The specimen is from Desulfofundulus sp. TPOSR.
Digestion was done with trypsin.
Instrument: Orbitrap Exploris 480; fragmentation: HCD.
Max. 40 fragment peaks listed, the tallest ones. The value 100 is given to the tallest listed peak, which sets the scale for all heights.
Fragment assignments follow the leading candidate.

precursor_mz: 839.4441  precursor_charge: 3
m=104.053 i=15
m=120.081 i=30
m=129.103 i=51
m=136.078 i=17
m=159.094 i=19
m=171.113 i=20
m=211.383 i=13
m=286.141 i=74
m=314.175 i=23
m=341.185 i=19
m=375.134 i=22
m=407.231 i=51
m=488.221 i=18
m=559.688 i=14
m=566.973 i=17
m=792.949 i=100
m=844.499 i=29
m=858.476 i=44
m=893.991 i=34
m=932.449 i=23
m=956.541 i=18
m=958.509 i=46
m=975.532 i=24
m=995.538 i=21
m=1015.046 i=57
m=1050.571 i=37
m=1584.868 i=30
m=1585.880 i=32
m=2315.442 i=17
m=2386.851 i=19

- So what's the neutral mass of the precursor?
  The m/z less the proton mass (1.00728), all multiplied by 3, is 2515.310 Da.

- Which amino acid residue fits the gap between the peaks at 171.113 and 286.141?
  The peaks are 115.028 apart, matching aspartate (D) with residue mass 115.027.

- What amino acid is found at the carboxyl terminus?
  Lysine, K.

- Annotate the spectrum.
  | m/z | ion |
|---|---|
| 792.949 | y14^2 |
| 286.141 | b3 |
| 1015.046 | y18^2 |
| 129.103 | y1-H2O |
| 407.231 | y3 |
| 958.509 | y17^2 |
| 858.476 | y15^2 |
| 1050.571 | y19^2 |
| 893.991 | y16^2 |
| 1585.880 | y14 M+1 |
| 1584.868 | y14 |
| 844.499 | y7 |
| 975.532 | y8 |
| 314.175 | internal-ALE |
| 375.134 | internal-GDMA |
| 171.113 | b2 |
| 488.221 | b5 |
| 136.078 | Imm-Y |
| 104.053 | Imm-M |

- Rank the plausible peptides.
  LGDMALEAMPGVEKVMPVLQPYK (confidence 0.99)

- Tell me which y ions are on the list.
  y3, y7, y8, y14, y15, y16, y17, y18 and y19.

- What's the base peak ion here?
  mz=792.949; ion=y14^2; description=the last 14 residues (PGVEKVMPVLQPYK), charge 2+

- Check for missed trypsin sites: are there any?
  1 missed, following K14.

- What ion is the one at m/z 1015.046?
  That peak, m/z 1015.046, is y18^2: the last 18 residues (LEAMPGVEKVMPVLQPYK), charge 2+.